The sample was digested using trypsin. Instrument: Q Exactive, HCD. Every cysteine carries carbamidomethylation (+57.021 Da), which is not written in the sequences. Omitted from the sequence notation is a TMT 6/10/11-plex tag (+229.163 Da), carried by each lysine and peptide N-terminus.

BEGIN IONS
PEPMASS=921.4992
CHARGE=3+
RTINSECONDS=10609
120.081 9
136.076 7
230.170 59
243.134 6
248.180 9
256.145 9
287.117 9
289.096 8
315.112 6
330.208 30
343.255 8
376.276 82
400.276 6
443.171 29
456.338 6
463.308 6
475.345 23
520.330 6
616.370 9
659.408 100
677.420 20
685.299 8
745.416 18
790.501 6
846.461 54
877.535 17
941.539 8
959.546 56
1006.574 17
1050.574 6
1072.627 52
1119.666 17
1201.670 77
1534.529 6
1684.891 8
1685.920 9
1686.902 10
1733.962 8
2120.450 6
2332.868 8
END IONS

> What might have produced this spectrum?
LLCETLLEPGCQLESLW(ox)VK - very likely, 90%

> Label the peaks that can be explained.
230.170 whole tag, 243.134 internal LE, 289.096 internal CQ, 315.112 internal PGC, 343.255 b_1, 376.276 y_1, 443.171 internal PGCQ, 456.338 b_2, 475.345 y_2, 616.370 b_3, 659.408 y_3-H2O, 677.420 y_3, 685.299 internal PGCQLE, 745.416 b_4, 790.501 y_4, 846.461 b_5, 877.535 y_5, 941.539 b_6-H2O, 959.546 b_6, 1006.574 y_6, 1072.627 b_7, 1119.666 y_7, 1201.670 b_8

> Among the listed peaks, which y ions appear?
y1, y2, y3, y4, y5, y6 and y7.